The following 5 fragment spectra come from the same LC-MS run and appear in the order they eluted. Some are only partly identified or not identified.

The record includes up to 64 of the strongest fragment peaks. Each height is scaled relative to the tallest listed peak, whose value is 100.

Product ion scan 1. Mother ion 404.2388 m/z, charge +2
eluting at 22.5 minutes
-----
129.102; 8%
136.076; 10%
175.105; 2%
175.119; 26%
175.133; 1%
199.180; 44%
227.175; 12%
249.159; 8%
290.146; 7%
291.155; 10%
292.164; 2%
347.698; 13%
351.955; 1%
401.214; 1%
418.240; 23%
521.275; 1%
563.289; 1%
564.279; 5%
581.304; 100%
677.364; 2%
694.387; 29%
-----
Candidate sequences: {"ILYKDR": "weak", "LIYKDR": "weak"}
These differ only by I and L, which have the same mass.
Peak identities, taking the likeliest candidate:
- immonium Y, 136.076
- y1, 175.119
- a2, 199.180
- b2, 227.175
- y2, 290.146
- y4²⁺, 291.155
- internal YK, 292.164
- y5²⁺, 347.698
- y3-NH3, 401.214
- y3, 418.240
- y4-H2O, 563.289
- y4-NH3, 564.279
- y4, 581.304
- y5-NH3, 677.364
- y5, 694.387

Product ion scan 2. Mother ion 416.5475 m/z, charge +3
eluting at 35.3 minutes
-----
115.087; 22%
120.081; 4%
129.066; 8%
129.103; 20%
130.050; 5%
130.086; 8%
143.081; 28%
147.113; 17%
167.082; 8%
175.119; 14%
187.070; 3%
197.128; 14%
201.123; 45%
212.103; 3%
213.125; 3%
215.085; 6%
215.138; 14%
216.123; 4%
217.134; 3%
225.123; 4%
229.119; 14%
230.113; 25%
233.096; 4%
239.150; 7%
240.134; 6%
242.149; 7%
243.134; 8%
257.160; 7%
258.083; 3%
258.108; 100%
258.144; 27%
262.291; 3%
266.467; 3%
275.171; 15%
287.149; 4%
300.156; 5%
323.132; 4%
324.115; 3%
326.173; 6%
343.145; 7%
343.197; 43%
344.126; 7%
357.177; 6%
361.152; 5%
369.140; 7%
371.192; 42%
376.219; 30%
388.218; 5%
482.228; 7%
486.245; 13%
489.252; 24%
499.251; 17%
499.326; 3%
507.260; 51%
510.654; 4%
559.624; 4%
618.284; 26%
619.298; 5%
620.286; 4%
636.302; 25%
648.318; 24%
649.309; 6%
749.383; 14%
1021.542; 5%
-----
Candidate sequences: {"AADLQLEMTQK": "very strong"}
PTMs: none | Organism: Homo sapiens | Order not shown by the fragments: none
Peak identities:
- a2, 115.087
- y1-H2O, 129.103
- y1-NH3, 130.086
- b2, 143.081
- y1, 147.113
- internal AD, 187.070
- internal DL-CO, 201.123
- internal MT-H2O, 215.085
- internal LE-CO, 215.138
- internal LE-H2O, 225.123
- internal DL, 229.119
- a3, 230.113
- internal MT, 233.096
- internal LQ, 242.149
- internal LE, 243.134
- y2-H2O, 257.160
- b3, 258.108
- y2-NH3, 258.144
- y2, 275.171
- internal ADL, 300.156
- internal MTQ-H2O, 343.145
- a4, 343.197
- internal DLQ, 357.177
- internal MTQ, 361.152
- b4, 371.192
- y3, 376.219
- b5-NH3, 482.228
- y4-H2O, 489.252
- b5, 499.251
- y4, 507.260
- y5, 636.302
- y6, 749.383

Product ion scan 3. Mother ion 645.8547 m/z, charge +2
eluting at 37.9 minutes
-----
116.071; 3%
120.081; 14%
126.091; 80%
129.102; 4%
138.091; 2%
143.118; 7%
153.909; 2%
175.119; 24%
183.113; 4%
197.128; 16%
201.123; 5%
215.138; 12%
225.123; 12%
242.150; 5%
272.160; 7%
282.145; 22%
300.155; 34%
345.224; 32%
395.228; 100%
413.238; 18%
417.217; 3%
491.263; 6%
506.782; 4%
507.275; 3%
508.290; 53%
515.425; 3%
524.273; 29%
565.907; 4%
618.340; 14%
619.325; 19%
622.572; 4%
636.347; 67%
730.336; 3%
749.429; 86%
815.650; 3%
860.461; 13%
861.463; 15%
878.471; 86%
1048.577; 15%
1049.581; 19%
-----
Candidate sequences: {"ELK[Acetyl]EIQYGIR": "strong"}
PTMs: acetylation on K3 | Organism: Homo sapiens | Order not shown by the fragments: E1-L2, G8-I9
Peak identities:
- immonium K(ac)-NH3, 126.091
- immonium K(ac), 143.118
- y1, 175.119
- a2, 215.138
- b2-H2O, 225.123
- internal IQ, 242.150
- internal K[Acetyl]E-CO, 272.160
- internal K[Acetyl]E-H2O, 282.145
- internal K[Acetyl]E, 300.155
- y3, 345.224
- b3-H2O, 395.228
- b3, 413.238
- y4-NH3, 491.263
- y4, 508.290
- b4-H2O, 524.273
- y5-NH3, 619.325
- y5, 636.347
- y6, 749.429
- y7-H2O, 860.461
- y7, 878.471
- y8, 1048.577
- y8 isotope, 1049.581

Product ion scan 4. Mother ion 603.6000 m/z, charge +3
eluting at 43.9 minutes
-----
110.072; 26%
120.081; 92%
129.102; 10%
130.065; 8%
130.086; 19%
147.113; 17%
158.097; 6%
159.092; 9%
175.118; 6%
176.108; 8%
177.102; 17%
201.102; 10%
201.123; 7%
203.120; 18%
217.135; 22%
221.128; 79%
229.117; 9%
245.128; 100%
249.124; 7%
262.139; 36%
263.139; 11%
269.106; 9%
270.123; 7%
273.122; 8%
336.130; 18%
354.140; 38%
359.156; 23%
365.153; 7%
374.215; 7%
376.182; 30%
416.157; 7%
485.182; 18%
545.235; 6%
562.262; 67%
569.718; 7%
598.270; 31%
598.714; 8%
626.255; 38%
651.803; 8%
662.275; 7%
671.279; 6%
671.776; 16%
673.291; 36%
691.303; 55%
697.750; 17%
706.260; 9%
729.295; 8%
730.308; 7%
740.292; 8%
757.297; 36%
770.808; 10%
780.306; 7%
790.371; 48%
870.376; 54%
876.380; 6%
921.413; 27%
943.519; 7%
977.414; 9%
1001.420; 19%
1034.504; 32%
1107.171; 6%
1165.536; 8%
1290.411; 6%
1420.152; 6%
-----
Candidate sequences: {"[Acetyl]-TFTDHMLMVEWNDK": "strong"}
PTMs: acetylation on the N-terminus | Organism: Homo sapiens | Order not shown by the fragments: T1-D4
Peak identities:
- immonium H, 110.072
- immonium F, 120.081
- y1-H2O, 129.102
- y1-NH3, 130.086
- y1, 147.113
- immonium W, 159.092
- internal VE-CO, 201.123
- internal FT-CO, 221.128
- internal VE, 229.117
- internal FT, 249.124
- y2, 262.139
- a2, 263.139
- internal HM, 269.106
- b2-H2O, 273.122
- internal TDH-H2O, 336.130
- internal TDH, 354.140
- y3-NH3, 359.156
- y3, 376.182
- internal WND, 416.157
- internal TDHM, 485.182
- y4-NH3, 545.235
- y4, 562.262
- b5-H2O, 626.255
- y10²⁺, 651.803
- y5-H2O, 673.291
- y5, 691.303
- b6-H2O, 757.297
- y6, 790.371
- b7-H2O, 870.376
- y7, 921.413
- b8-H2O, 1001.420
- y8, 1034.504
- y9, 1165.536

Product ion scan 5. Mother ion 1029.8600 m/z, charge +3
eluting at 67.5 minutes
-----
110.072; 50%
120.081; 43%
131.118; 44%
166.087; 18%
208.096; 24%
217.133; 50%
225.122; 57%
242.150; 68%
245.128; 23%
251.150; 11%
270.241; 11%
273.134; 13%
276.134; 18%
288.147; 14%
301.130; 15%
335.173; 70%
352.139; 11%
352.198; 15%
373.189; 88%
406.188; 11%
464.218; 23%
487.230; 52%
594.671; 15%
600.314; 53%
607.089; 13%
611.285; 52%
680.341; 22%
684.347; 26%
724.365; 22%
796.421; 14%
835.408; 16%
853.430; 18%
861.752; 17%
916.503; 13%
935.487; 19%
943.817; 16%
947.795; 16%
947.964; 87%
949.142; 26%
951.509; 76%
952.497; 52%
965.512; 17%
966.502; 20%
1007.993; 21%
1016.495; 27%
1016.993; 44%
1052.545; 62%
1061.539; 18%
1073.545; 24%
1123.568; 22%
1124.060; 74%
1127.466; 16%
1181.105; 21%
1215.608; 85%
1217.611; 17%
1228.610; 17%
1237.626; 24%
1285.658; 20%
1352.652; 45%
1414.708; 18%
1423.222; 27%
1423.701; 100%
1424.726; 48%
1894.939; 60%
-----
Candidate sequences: {"IQPFQNLTLHPASSSLHYSLQLFEGMK selected as M+1": "moderate", "IQPFQN[Deamidated]LTLHPASSSLHYSLQLFEGMK": "very weak"}
Deamidation and a 13C precursor both add about 1 Da.
Organism: Homo sapiens
Peak identities, taking the likeliest candidate:
- immonium H, 110.072
- immonium F, 120.081
- internal PF-CO, 217.133
- b2-NH3, 225.122
- b2, 242.150
- internal PF, 245.128
- internal LH, 251.150
- internal HY-CO, 273.134
- internal FQ, 276.134
- internal HY, 301.130
- y3, 335.173
- internal TLH, 352.198
- internal QPF, 373.189
- y4, 464.218
- internal PFQN, 487.230
- internal PFQNL, 600.314
- y5, 611.285
- y6, 724.365
- y7-NH3, 835.408
- y17²⁺, 947.964
- y8, 965.512
- y18-NH3²⁺, 1007.993
- y18²⁺, 1016.495
- y18²⁺ isotope, 1016.993
- y9, 1052.545
- b19²⁺, 1061.539
- y20²⁺, 1123.568
- y20²⁺ isotope, 1124.060
- y10, 1215.608
- y22-NH3²⁺, 1228.610
- y11, 1352.652
- y25-NH3²⁺, 1414.708
- y25²⁺, 1423.222
- y17, 1894.939

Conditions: The sample under study is from Homo sapiens. Peptides were generated by digestion with trypsin. Peptide fragmentation: HCD.